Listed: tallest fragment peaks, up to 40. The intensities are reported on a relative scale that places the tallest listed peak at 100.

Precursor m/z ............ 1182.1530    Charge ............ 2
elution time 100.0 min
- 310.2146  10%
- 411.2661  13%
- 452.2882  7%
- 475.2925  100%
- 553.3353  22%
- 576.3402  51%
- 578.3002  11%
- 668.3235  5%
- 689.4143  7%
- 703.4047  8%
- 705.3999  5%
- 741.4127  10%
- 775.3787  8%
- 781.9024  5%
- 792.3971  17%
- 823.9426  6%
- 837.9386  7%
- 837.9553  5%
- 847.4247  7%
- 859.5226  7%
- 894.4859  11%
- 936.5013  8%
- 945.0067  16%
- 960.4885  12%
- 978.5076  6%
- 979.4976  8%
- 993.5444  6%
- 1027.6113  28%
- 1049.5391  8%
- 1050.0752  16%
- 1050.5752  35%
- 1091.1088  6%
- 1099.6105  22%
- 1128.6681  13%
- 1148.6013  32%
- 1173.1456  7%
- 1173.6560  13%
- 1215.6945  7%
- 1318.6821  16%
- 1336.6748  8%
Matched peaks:
y4: 475.2925
y5 +T: 576.3402
y6 +I: 689.4143
y8 +GL: 859.5226
y10 +PA: 1027.6113
y11 +T: 1128.6681
y12 +S: 1215.6945
b5: 578.3002
b7 +DV: 792.3971
b9 +SV: 978.5076
b10 +A: 1049.5391
b11 +V: 1148.6013
b13 +ST: 1336.6748
b17^2: 837.9386
b18^2 +I: 894.4859
b19^2 +T: 945.0067
b20^2 +P: 993.5444
b21^2 +I: 1050.0752
b22^2 +V: 1099.6105
b7-NH3: 775.3787
b9-H2O: 960.4885
b13-H2O: 1318.6821
b19-NH3^2: 936.5013
b22-NH3^2: 1091.1088
precursor-H2O^2: 1173.1456
precursor-NH3^2: 1173.6560
int. PAGLI: 452.2882
int. PAGLIT: 553.3353
b21^2 isotope: 1050.5752
Putative IDs:
  QNHVVDVSVAVSTPAGLITPIVF, probability 99%
Mods: none | Calculated mass: 2362.2896 Da | Backbone bonds with an ion: 14 of 22 | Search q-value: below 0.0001 | From protein: Dihydrolipoyllysine-residue acetyltransferase component of pyruvate dehydrogenase complex, mitochondrial (DLAT, P10515) | Location: 505-527 | Organism: Homo sapiens

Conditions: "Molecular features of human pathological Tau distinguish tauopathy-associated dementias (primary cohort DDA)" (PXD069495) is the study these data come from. This one is from Homo sapiens. Digestion was done with trypsin. Spectrometer: timsTOF Pro.